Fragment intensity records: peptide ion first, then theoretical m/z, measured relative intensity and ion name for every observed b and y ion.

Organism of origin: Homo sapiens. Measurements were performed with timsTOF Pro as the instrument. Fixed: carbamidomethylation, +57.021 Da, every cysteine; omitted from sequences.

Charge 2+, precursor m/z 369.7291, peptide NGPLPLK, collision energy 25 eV
260.197 = 100 <y2>
357.250 = 66 <y3>
470.334 = 67 <y4>
479.261 = 55 <b5>
567.386 = 31 <y5>
624.408 = 77 <y6>

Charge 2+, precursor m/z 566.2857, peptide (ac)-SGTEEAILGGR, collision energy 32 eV
288.119 = 21 <b3>
289.162 = 65 <y3>
402.246 = 73 <y4>
417.162 = 35 <b4>
515.330 = 52 <y5>
546.204 = 17 <b5>
586.367 = 100 <y6>
617.241 = 28 <b6>
715.410 = 48 <y7>
730.325 = 21 <b7>
844.452 = 34 <y8>

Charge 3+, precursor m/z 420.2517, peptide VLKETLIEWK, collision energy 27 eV
286.176 = 48 <b5^2>
288.163 = 36 <y4^2>
333.192 = 75 <y2>
341.255 = 100 <b3>
399.260 = 68 <b7^2>
462.235 = 58 <y3>
523.798 = 93 <y8^2>
571.345 = 63 <b5>
575.319 = 20 <y4>
580.340 = 58 <y9^2>
684.429 = 54 <b6>
688.403 = 24 <y5>
789.451 = 56 <y6>
918.493 = 8 <y7>

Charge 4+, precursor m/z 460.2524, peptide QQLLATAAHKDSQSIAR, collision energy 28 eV
257.124 = 95 <b2>
359.240 = 38 <y3>
370.208 = 64 <b3>
446.272 = 43 <y4>
521.275 = 70 <y9^2>
554.330 = 55 <b5>
556.794 = 94 <y10^2>
574.331 = 64 <y5>
592.313 = 67 <y11^2>
642.836 = 100 <y12^2>
661.363 = 75 <y6>
678.355 = 51 <y13^2>
776.390 = 59 <y7>
904.485 = 80 <y8>
1041.544 = 28 <y9>
1112.581 = 38 <y10>

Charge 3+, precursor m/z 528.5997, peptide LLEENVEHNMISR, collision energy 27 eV
262.151 = 93 <y2>
375.235 = 70 <y3>
485.261 = 47 <b4>
493.248 = 81 <y8^2>
506.276 = 65 <y4>
550.269 = 71 <y9^2>
614.791 = 61 <y10^2>
620.318 = 45 <y5>
679.312 = 92 <y11^2>
735.854 = 100 <y12^2>
757.377 = 24 <y6>
886.420 = 65 <y7>
985.488 = 51 <y8>
1099.531 = 42 <y9>
1228.574 = 40 <y10>